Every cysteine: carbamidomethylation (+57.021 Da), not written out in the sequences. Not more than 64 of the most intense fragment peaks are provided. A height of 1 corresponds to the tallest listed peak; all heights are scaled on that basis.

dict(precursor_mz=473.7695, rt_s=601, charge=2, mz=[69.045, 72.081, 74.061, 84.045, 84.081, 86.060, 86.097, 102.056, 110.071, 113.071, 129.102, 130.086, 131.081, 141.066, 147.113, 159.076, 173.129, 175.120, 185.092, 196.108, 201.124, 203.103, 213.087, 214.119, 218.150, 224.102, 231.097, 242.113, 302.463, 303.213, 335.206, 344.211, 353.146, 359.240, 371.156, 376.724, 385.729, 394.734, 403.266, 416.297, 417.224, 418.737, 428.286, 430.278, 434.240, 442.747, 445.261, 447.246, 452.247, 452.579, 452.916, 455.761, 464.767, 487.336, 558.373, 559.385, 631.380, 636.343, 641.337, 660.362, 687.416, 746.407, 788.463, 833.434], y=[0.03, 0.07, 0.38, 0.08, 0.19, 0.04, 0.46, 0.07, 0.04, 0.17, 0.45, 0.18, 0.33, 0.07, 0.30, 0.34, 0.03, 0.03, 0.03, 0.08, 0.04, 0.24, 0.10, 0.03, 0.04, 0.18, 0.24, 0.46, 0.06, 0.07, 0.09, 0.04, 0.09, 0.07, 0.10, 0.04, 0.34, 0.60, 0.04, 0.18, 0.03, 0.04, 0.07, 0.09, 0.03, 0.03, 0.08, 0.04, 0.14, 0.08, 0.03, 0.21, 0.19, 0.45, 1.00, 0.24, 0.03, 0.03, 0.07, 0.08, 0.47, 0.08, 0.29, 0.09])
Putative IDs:
  GTTEAALRK	99%
Error: +0.1 ppm
Explained intensity: 76%
Cleavages seen: 8 of 8
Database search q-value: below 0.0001
From protein: Serpin domain-containing protein (A0A7M6UNT5)
Location: 88-96
Taxon: Nasonia vitripennis
Neutral mass: 945.524 Da
What each peak is: {"imm T": 74.06, "imm E-H2O": 84.05, "imm K-NH3": 84.08, "imm L/I": 86.10, "imm E": 102.06, "y1-H2O": 129.10, "y1-NH3": 130.09, "a2": 131.08, "b2-H2O": 141.07, "y1": 147.11, "b2": 159.08, "TT-H2O internal": 185.09, "TT internal": 203.10, "TE-H2O internal": 213.09, "TE internal": 231.10, "b3-H2O": 242.11, "y2": 303.21, "y6-H2O++": 335.21, "y6++": 344.21, "b4-H2O": 371.16, "y7-H2O++": 385.73, "y7++": 394.73, "y3": 416.30, "y8++": 445.26, "precursor-H2O++": 464.77, "y4": 487.34, "y5": 558.37, "y6": 687.42, "y7": 788.46}

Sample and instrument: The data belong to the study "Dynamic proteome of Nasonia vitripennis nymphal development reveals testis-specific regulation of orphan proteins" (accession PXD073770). The material is from Nasonia vitripennis. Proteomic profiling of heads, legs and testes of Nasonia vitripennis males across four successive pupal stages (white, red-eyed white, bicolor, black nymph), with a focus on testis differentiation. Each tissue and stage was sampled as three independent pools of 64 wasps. Enzyme used for proteolysis: trypsin. Which instrument? Q Exactive HF.